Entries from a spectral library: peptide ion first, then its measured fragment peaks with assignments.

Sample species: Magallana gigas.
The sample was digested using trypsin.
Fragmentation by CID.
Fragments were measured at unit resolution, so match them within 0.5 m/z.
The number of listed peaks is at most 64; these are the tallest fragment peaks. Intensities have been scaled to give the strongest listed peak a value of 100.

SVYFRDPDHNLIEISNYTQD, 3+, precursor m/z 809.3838
<pre>
262.09:2.4 y2
363.26:3.3 y3
526.13:1.9 y4
594.23:3.9
640.19:2.0 y5
673.02:7.4 b11++
688.91:7.8
710.30:2.4 y6-NH3
711.00:3.5
716.73:17.5 b18-H2O+++ or b18-NH3+++
721.82:4.0
722.64:8.4 b18+++
726.60:2.5
727.34:16.5 y6
728.38:5.2 y6 13C
729.62:36.8 b12++
747.50:6.3
750.16:2.2
753.47:5.8
754.42:3.5
755.41:4.5
759.56:22.3
765.35:18.7 b19+++
768.38:4.8 b6
789.14:3.0
791.21:3.2
792.11:5.1
794.12:33.4 b13++
795.04:3.4
797.95:19.4
800.24:5.6
801.17:1.9
829.91:1.9
836.31:3.4
840.36:5.4 y7
841.52:2.4 y7 13C
850.74:100.0 b14++
851.59:7.2
862.57:3.9
863.59:6.2
864.58:3.0
885.11:2.1
891.21:2.0
894.21:15.8 b15++
942.22:2.6
950.98:8.7 b16++
951.70:13.1
969.40:7.7 y8
970.42:2.9 y8 13C
992.45:2.2
1023.85:2.3
1032.80:60.0 b17++
1033.63:5.9
1073.92:3.5
1074.55:11.1
1081.89:3.3
1083.29:50.8 b18++
1084.20:6.8
1090.64:4.0
1112.37:2.4
1120.80:13.9 y18++
1121.64:3.4
1147.28:7.4 b19++
1148.14:2.3
</pre>
Reliability: near certain, 99%

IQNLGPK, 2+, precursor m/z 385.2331
<pre>
131.11:3.6
175.15:12.8
225.11:16.4 b2-NH3
242.18:22.9 b2
244.12:5.3 y2
253.12:3.4
262.70:4.2
270.37:3.0
271.93:4.8
297.18:3.7
298.33:6.7
301.24:9.6 y3
303.22:6.4
305.90:2.9
311.02:3.1
313.13:3.4
319.78:9.1
325.17:8.2
326.36:3.0
327.43:7.0
328.60:13.6
336.42:3.9
338.14:3.2 b3-H2O
339.29:4.4 b3-NH3
340.25:3.1
341.22:4.6
341.98:5.7
343.17:3.8
348.90:4.2
349.71:6.1
353.28:3.5
354.16:3.0
356.24:5.1 b3
357.22:7.4
360.49:2.9
362.33:2.8
363.20:8.0
364.40:3.1
366.43:7.8
367.20:48.4
368.17:34.2
370.21:8.3
371.12:5.1
372.71:13.6
373.66:5.9
375.99:63.5 parent-H2O++
376.96:70.5
379.17:3.9
414.37:2.9 y4
465.45:3.0
469.43:2.9 b4
470.25:3.2
481.67:2.8
528.37:100.0 y5
529.44:26.0 y5 13C
541.94:3.7
542.60:3.8
622.33:4.9
623.22:2.8
639.39:14.5 y6-NH3
640.44:7.3 y6-NH3 13C
656.46:38.3 y6
657.42:8.8 y6 13C
667.42:3.4
</pre>
Reliability: near certain, 98%

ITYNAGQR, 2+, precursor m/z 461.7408
<pre>
175.21:5.5 y1
187.25:8.3 a2
199.15:9.2
215.26:14.8 b2
216.20:3.6
227.25:5.1
246.31:8.4
247.18:2.9
298.25:5.3
303.29:5.7 y2
313.78:16.7
315.22:3.9
324.15:2.9
346.40:4.0
348.18:3.4
349.37:35.4
354.64:4.3
360.29:20.6 y3 or b3-H2O
363.31:16.0
377.05:2.8
388.91:2.6
394.92:2.6
397.03:4.6
398.20:2.9
405.16:6.2
405.95:2.9
409.32:3.8
415.81:3.2
417.20:3.0
418.13:3.4
426.23:6.4
427.39:4.1
428.52:4.9
429.92:5.6
431.18:11.2 y4
432.25:5.6
434.39:3.1
439.68:10.1
440.49:6.4
443.24:30.3
444.31:43.0
445.31:9.8
446.63:5.5
448.45:2.8
449.29:4.4
450.28:3.2
452.24:66.6
453.02:100.0 parent-H2O++
453.89:4.0
518.22:2.7
529.31:6.7
542.37:9.1
543.26:4.0
545.39:11.6 y5
546.39:7.1
563.29:3.7 b5
626.54:35.4
680.39:4.7
697.42:25.3
708.43:62.6 y6
709.42:13.2 y6 13C
775.29:2.7
809.56:7.3 y7
819.38:2.8
</pre>
Reliability: near certain, 99%

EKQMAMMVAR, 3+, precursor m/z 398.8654
<pre>
173.02:7.7
175.16:8.7 y1
238.75:28.6 y4++
246.18:32.9 y2
251.16:7.9
271.48:5.4
274.33:19.9
285.50:19.9
286.20:9.0
304.20:25.2 y5++
313.18:18.4
336.97:6.4
339.39:8.5
341.66:15.0
345.28:88.4 y3
346.21:11.6
351.10:37.8
353.18:8.2
355.22:7.5
360.27:12.2 b6++
364.19:5.5
366.44:6.8
368.56:25.2
369.93:12.5
371.35:8.3
372.38:5.7
377.32:60.5
378.39:10.7
380.37:29.4
381.39:44.4
382.32:12.7
385.03:7.6
386.87:17.2
387.77:9.3
389.45:42.1
390.47:64.6
392.35:10.8
416.63:35.1
417.27:11.7
425.69:9.0 b7++
452.37:16.1
454.51:7.4
459.82:8.5
464.63:6.8
466.17:21.2
466.89:5.8
473.67:15.9
476.30:100.0 y4
477.41:16.9 y4 13C
479.60:5.8
484.70:6.8
491.49:5.5
492.91:6.4
494.40:10.0
499.26:16.1 b4-H2O
507.85:9.6
522.22:6.7
536.60:9.0
570.23:51.2
571.41:11.4
607.43:36.2 y5
701.31:53.1
702.48:11.1
832.33:11.8
</pre>
Reliability: near certain, 99%